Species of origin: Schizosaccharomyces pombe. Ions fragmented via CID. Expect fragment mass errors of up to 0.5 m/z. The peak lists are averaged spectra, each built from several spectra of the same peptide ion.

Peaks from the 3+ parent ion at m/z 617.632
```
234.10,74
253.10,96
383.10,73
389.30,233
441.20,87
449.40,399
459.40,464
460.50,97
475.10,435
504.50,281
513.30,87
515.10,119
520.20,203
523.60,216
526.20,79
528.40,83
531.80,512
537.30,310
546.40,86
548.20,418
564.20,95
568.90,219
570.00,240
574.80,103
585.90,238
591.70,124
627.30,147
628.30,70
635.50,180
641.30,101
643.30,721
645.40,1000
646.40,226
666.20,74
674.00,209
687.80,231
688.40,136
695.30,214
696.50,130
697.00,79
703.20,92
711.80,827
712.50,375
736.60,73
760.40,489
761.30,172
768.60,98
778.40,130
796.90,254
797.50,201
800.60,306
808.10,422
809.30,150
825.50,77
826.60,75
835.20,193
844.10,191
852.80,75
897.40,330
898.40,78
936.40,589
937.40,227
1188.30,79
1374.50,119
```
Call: EEGLHFIQHDWPQSK
Match probability: 99%
Other candidates: nothing close
Share of listed intensity explained: 60%
Bond coverage: 12 of 14
Source protein: Cytochrome c1, heme protein, mitochondrial (cyt1, O59680)
Organism: Schizosaccharomyces pombe
Order not fixed by the main ion series: P12-Q13, S14-K15
Fragment assignments: 234.10 y2 | 459.40 y4 | 645.40 y5 | 760.40 y6 | 897.40 y7 | 449.40 y7++ | 513.30 y8++ | 570.00 y9++ | 643.30 y10++ | 711.80 y11++ | 475.10 y11+++ | 768.60 y12++ | 796.90 y13++ | 531.80 y13+++ | 574.80 y14+++ | 546.40 b9++ | 697.00 b11++ | 627.30 y5-H2O | 504.50 y8-H2O++ | 548.20 b5-H2O | 695.30 b6-H2O | 537.30 b9-H2O++ | 736.60 b12-H2O++ | 800.60 b13-H2O++ | 844.10 b14-H2O++ | 460.50 y4 iso1 | 646.40 y5 iso1 | 761.30 y6 iso1 | 898.40 y7 iso1